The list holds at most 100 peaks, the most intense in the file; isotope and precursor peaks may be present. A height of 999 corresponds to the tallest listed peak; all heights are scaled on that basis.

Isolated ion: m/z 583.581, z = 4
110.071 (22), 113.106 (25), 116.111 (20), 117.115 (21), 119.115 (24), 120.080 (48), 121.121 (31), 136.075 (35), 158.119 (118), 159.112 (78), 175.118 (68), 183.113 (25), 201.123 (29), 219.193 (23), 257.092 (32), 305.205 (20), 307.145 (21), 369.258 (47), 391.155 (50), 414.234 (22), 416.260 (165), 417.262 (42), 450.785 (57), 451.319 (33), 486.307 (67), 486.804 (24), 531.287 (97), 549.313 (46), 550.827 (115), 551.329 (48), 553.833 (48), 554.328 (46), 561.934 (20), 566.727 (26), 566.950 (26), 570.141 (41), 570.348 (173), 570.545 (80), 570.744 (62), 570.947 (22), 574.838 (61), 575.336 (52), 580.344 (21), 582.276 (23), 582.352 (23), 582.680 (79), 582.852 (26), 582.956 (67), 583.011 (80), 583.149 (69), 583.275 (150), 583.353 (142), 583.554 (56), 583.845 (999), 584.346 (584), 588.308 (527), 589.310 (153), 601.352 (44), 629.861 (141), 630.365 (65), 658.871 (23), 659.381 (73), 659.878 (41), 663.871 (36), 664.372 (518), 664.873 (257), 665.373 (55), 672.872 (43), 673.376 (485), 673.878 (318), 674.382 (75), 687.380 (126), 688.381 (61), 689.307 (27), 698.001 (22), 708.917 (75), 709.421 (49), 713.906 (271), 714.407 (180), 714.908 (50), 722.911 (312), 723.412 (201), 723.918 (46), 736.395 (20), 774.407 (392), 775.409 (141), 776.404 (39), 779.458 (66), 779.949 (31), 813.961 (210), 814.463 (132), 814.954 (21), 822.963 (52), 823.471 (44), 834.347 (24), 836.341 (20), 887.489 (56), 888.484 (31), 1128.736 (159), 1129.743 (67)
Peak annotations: 175.118 y(1) +R | 416.260 y(4) +GIA | 531.287 y(5) +D | 588.308 y(6) +G | 687.380 y(7) +V | 774.407 y(8) +S | 887.489 y(9) +I | 369.258 b(1)(2+) +(+304.21)-K(+304.21) | 450.785 b(2)(2+) +Y | 486.307 b(3)(2+) +A | 550.827 b(4)(2+) +E | 601.352 b(5)(2+) +T | 629.861 b(6)(2+) +G | 673.376 b(7)(2+) +S | 722.911 b(8)(2+) +V | 779.458 b(9)(2+) +I | 822.963 b(10)(2+) +S | 664.372 b(7)-H2O(2+) | 713.906 b(8)-H2O(2+) | 813.961 b(10)-H2O(2+) | 183.113 IS-H2O internal | 201.123 IS internal | 136.075 imm. Y | 113.106 reporter ion | 116.111 reporter ion | 117.115 reporter ion | 119.115 reporter ion | 121.121 reporter ion | 417.262 y(4) M+1 | 486.804 b(3)(2+) M+1 | 551.329 b(4)(2+) M+1 | 589.310 y(6) M+1 | 630.365 b(6)(2+) M+1 | 664.873 b(7)-H2O(2+) M+1 | 665.373 b(7)-H2O(2+) M+2 | 673.878 b(7)(2+) M+1 | 674.382 b(7)(2+) M+2 | 688.381 y(7) M+1 | 714.407 b(8)-H2O(2+) M+1 | 714.908 b(8)-H2O(2+) M+2 | 723.412 b(8)(2+) M+1 | 723.918 b(8)(2+) M+2 | 775.409 y(8) M+1 | 776.404 y(8) M+2 | 779.949 b(9)(2+) M+1 | 814.463 b(10)-H2O(2+) M+1 | 814.954 b(10)-H2O(2+) M+2 | 823.471 b(10)(2+) M+1 | 888.484 y(9) M+1
Best hit: (+304.21)-K(+304.21)YAETGSVISVGDGIAR
Estimated confidence: 99%
Molecular formula: C88[13C]14H171N27[15N]2O32; Bonds covered: 14 of 16

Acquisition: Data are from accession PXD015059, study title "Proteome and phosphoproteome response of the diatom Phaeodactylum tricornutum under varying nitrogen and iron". The analysed material came from Phaeodactylum tricornutum. Sample details: material: cells; fraction: fraction 2. These spectra were measured on LTQ Orbitrap Velos.